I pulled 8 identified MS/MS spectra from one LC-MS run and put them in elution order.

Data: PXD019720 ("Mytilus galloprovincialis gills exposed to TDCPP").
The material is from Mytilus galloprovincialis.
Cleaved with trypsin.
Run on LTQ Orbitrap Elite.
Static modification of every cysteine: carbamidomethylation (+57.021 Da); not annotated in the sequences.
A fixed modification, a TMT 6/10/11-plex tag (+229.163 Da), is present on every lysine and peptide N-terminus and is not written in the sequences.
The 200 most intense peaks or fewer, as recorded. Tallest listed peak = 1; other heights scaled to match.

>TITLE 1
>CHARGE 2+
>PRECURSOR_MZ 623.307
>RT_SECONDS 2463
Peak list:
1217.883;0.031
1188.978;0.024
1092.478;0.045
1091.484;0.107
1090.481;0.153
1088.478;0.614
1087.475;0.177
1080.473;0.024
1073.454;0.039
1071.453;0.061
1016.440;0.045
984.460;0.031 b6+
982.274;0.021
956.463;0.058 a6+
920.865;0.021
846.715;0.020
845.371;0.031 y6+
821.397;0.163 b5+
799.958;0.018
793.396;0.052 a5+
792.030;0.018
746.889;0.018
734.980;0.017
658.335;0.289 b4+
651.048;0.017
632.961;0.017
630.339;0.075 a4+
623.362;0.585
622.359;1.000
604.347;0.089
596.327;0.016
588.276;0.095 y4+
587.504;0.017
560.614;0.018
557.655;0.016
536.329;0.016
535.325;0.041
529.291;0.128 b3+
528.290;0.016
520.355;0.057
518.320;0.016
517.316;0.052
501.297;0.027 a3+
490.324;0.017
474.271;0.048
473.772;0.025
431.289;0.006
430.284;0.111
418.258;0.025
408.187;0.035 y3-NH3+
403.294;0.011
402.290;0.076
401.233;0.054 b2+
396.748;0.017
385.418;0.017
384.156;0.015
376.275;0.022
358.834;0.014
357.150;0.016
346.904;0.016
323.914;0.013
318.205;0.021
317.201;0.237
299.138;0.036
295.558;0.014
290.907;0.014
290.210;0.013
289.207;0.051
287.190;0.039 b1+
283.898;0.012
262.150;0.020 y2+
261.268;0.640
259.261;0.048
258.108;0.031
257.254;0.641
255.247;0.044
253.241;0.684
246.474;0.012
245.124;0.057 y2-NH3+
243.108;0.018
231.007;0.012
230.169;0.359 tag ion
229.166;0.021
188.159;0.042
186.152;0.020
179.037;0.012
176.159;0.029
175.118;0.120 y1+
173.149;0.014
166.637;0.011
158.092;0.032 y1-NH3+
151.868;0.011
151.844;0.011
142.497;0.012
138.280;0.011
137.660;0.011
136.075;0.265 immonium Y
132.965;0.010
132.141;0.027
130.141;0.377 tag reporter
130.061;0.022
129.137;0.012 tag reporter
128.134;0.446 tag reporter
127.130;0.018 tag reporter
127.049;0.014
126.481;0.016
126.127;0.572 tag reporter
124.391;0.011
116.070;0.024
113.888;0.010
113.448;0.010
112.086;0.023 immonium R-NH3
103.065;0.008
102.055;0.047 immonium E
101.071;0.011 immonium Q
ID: GNQEYYSR
How sure: very high
PTMs: only the fixed ones
Elemental formula: C51[13C]4H81N14[15N]O18
Matched intensity: 34%

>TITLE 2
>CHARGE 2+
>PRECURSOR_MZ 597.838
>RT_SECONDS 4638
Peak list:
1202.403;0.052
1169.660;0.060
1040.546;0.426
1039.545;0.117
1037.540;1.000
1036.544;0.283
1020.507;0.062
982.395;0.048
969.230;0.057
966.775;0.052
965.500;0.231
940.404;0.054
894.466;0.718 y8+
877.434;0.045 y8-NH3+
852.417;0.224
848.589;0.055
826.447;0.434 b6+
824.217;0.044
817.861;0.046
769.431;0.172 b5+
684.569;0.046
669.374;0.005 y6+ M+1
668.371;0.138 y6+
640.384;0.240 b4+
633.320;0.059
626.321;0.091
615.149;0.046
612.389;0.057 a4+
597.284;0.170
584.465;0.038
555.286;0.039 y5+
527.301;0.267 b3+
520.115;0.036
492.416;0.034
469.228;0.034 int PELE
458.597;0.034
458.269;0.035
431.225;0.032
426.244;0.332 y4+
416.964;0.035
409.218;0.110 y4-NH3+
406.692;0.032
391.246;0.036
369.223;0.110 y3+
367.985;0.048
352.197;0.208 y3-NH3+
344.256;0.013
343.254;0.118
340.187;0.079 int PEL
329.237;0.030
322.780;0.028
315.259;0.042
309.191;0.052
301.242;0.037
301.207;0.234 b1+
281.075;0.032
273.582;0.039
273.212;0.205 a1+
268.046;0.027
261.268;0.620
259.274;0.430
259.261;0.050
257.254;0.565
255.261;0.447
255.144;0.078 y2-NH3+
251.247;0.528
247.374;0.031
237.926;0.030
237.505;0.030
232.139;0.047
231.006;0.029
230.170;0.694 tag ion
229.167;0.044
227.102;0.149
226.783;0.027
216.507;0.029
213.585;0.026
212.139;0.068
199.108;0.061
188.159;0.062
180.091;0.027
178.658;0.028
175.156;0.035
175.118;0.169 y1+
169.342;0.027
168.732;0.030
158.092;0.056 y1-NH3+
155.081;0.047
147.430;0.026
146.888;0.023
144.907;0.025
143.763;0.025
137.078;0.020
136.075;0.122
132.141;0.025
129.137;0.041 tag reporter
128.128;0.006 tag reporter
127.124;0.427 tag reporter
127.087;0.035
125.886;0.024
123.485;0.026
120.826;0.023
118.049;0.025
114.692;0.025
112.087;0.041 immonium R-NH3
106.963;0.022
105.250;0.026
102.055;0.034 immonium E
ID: APELEGPPR
How sure: very high
PTMs: only the fixed ones
Elemental formula: C50[13C]4H88N13[15N]O16
Matched intensity: 39%
Species: Mytilus galloprovincialis

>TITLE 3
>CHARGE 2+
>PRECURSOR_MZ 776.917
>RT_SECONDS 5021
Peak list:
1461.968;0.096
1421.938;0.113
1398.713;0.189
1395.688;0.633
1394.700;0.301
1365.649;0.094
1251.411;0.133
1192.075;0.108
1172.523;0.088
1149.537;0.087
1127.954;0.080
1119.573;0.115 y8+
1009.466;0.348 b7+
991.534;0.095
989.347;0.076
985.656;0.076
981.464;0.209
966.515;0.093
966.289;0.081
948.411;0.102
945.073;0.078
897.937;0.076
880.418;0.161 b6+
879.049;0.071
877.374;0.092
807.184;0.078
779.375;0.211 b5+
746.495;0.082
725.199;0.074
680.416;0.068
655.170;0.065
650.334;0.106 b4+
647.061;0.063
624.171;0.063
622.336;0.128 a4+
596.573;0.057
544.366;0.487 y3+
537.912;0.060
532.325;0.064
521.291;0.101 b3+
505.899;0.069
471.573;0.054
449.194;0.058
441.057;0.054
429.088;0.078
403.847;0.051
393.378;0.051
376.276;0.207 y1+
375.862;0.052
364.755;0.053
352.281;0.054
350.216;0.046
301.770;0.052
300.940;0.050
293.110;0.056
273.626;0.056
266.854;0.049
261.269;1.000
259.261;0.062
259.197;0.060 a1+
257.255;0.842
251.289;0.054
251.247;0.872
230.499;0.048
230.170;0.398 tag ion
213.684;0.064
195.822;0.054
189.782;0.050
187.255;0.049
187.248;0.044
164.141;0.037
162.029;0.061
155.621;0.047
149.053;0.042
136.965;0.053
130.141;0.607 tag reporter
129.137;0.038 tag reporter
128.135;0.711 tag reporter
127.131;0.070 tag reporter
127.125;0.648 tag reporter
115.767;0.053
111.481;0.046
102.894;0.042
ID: GFSEETEPAK
How sure: very high
PTMs: only the fixed ones
Elemental formula: C63[13C]8H111N13[15N]2O23
Matched intensity: 35%
Species: Mytilus galloprovincialis

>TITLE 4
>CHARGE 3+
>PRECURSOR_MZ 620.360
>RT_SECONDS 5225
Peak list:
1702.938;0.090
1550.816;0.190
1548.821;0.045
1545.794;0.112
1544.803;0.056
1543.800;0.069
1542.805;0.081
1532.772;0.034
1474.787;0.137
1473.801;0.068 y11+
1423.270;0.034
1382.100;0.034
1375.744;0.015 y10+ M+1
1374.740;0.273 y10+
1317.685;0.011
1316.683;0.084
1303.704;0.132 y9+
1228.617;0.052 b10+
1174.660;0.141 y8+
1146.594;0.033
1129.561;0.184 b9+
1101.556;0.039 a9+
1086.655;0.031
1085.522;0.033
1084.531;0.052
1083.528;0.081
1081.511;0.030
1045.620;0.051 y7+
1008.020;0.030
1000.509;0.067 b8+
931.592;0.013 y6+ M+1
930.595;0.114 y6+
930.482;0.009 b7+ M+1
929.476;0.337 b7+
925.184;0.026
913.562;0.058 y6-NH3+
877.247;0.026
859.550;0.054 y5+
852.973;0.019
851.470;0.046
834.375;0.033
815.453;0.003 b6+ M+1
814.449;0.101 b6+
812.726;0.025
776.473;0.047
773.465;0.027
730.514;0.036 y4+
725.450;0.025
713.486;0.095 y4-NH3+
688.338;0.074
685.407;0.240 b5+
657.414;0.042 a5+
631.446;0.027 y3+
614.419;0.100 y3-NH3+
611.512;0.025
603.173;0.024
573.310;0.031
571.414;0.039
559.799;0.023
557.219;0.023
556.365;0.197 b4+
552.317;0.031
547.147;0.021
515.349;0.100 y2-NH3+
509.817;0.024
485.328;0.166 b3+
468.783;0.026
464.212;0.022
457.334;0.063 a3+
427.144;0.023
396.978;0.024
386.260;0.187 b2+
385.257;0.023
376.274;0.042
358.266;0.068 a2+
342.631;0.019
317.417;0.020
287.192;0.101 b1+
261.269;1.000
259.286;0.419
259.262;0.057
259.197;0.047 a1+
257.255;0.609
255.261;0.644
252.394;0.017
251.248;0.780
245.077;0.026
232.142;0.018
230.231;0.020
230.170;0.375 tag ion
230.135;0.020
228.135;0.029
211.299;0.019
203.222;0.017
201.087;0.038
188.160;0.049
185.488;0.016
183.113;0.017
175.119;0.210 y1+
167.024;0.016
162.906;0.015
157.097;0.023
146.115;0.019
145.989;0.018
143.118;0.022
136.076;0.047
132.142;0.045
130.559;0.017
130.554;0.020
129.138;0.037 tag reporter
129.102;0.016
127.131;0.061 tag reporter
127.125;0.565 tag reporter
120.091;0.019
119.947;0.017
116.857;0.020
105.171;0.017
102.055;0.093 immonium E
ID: GVVAEEDAEVVKR
How sure: very high
PTMs: only the fixed ones
Elemental formula: C75[13C]8H141N19[15N]2O26
Matched intensity: 42%
Species: Mytilus galloprovincialis

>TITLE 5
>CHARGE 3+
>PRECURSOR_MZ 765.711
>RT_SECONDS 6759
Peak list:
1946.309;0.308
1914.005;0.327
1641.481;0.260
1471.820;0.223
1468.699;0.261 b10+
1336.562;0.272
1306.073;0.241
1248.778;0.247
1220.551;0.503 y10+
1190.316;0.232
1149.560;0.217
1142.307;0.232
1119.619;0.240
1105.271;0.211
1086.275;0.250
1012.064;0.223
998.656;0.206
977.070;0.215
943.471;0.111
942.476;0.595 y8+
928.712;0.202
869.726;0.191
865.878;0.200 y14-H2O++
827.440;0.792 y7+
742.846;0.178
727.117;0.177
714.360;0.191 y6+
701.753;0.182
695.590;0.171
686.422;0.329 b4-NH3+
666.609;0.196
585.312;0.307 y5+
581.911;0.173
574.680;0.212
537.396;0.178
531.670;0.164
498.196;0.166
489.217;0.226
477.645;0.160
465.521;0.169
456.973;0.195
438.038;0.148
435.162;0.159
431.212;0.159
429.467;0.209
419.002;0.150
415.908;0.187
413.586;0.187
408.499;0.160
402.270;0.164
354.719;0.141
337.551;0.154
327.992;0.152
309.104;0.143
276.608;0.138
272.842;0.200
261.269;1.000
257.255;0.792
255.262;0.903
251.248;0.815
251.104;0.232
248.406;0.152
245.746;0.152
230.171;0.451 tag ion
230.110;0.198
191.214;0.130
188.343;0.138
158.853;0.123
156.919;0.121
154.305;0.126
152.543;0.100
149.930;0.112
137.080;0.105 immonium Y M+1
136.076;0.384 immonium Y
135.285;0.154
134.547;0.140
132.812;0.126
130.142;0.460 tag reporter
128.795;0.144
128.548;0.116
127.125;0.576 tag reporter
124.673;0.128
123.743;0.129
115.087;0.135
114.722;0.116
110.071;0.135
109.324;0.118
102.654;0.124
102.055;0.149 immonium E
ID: IGFRQEDYDDLEGQQPR
How sure: high
PTMs: only the fixed ones
Elemental formula: C96[13C]4H152N27[15N]O34
Matched intensity: 25%
Species: Mytilus galloprovincialis

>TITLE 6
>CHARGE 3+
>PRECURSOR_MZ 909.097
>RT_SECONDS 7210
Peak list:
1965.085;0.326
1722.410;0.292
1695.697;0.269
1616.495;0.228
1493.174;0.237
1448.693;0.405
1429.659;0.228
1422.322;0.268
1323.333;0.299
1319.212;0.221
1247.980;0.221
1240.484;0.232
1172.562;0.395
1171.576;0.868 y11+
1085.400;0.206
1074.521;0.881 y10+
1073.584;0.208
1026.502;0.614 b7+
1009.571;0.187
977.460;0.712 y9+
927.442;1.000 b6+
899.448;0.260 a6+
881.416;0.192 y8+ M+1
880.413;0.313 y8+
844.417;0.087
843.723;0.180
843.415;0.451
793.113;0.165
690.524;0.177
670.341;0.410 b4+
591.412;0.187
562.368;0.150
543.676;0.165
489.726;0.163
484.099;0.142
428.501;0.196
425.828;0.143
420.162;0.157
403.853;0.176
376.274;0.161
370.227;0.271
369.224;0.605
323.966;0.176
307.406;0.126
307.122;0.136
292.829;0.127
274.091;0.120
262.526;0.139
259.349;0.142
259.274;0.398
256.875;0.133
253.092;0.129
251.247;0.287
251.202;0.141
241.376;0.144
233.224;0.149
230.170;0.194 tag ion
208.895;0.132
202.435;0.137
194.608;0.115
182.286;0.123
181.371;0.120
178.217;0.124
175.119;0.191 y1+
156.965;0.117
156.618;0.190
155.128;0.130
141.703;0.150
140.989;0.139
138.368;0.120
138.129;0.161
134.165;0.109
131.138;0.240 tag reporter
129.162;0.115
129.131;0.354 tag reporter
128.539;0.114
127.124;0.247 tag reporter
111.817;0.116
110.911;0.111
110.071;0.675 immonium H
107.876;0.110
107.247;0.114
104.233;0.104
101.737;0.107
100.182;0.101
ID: GYGYQEVHDEFPPPPEASTGYR
How sure: high
PTMs: only the fixed ones
Elemental formula: C121[13C]4H174N29[15N]O39
Matched intensity: 35%

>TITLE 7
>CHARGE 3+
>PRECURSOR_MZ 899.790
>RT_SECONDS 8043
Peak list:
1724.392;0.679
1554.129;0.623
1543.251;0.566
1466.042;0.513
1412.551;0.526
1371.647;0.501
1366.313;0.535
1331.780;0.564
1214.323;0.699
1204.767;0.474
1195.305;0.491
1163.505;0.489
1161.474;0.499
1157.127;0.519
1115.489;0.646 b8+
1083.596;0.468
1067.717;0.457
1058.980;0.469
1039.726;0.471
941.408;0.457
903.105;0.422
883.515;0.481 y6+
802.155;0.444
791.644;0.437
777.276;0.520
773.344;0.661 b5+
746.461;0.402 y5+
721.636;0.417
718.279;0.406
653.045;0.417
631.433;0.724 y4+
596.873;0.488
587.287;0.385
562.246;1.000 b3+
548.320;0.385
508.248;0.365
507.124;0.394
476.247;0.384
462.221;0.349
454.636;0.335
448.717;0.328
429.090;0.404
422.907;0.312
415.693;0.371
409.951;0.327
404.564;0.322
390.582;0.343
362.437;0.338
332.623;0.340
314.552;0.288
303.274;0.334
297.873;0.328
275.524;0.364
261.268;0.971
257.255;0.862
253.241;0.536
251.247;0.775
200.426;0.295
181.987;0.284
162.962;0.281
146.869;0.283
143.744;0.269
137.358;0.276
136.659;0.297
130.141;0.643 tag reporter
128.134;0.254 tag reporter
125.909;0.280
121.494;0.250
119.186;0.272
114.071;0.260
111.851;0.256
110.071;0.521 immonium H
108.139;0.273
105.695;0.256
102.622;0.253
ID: GCDPNVQDIEGDTALHDAIAK
How sure: high
PTMs: only the fixed ones
Elemental formula: C108[13C]8H187N29[15N]2O40S
Matched intensity: 16%

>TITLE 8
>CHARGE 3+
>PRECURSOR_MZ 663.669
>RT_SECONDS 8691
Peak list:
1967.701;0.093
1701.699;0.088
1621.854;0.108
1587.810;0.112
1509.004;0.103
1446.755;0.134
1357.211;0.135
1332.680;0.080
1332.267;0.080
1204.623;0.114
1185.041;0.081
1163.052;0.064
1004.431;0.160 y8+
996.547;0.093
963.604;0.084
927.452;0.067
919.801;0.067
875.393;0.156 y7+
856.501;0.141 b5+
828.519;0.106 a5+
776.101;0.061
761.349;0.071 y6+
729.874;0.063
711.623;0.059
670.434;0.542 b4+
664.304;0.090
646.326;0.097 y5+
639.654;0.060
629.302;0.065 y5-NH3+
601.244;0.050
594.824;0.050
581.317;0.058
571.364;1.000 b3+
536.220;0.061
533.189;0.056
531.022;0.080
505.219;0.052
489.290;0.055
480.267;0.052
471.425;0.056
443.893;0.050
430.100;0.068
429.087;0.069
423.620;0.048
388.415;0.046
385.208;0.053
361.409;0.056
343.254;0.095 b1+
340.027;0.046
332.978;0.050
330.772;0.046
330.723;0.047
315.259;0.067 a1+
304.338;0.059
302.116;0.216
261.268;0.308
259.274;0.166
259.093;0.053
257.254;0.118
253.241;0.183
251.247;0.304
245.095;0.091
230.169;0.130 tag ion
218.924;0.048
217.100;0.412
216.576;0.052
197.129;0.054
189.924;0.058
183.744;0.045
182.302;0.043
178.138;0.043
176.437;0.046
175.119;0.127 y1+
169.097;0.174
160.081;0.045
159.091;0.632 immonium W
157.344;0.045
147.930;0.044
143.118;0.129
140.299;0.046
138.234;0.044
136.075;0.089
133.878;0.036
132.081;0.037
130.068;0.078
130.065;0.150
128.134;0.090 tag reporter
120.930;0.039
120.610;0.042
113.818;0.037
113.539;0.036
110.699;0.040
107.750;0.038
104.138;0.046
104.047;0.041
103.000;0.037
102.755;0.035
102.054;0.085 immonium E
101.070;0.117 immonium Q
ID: IIDVWEENDQQQSR
How sure: very high
PTMs: only the fixed ones
Elemental formula: C82[13C]4H134N23[15N]O30
Matched intensity: 36%
Species: Mytilus galloprovincialis